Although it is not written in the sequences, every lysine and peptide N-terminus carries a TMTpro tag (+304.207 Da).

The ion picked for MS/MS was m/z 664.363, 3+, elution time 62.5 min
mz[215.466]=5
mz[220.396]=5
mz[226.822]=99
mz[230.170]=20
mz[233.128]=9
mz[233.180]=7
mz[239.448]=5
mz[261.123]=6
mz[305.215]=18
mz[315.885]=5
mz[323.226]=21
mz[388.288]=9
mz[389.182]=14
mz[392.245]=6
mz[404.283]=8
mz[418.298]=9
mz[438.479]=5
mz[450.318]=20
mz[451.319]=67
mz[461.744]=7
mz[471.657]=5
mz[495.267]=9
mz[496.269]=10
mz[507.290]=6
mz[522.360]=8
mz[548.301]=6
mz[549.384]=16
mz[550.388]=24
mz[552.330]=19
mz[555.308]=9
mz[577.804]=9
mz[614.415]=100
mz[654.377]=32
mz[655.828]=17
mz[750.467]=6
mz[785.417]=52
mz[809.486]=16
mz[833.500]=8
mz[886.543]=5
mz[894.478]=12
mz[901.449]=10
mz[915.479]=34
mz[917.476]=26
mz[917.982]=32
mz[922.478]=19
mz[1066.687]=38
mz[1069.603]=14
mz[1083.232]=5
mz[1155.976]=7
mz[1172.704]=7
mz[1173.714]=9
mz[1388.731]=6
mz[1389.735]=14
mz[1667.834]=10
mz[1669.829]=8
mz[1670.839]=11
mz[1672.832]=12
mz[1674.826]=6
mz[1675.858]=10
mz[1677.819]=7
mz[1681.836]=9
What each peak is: y1 +K at 451.32, y2 +V at 550.39, y4 +QM at 809.49, y6 +PY at 1069.60, b1 +S at 392.25, b2 +Y at 555.31, b3 +V at 654.38, b4 +M at 785.42, b5 +H at 922.48, b5++ at 461.74, b8++ +PYQ at 655.83, a5 at 894.48, internal-PYQ at 389.18, whole tag at 305.22
Best candidate: SYVMHPYQMVK (confidence 0.99)
Mods: only the fixed ones | Molecular formula: C79[13C]14H145N17[15N]4O22S2 | Backbone bonds with an ion: 9 of 10 | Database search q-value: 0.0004 | Source protein: Peptide chain release factor 2 (prfB, Q6MMY2) | Position in protein: 273-283 | Organism: Bdellovibrio bacteriovorus

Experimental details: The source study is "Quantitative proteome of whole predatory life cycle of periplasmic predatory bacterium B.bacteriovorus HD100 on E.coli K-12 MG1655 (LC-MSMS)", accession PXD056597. Material from Bdellovibrio bacteriovorus HD100 was analysed. Experimental condition: strain: HD100 and K-12 MG1655; material: cell pellet; genotype: wild type; medium: Ca/HEPES buffer. The proteins underwent trypsin digestion. Source instrument: Orbitrap Fusion Lumos.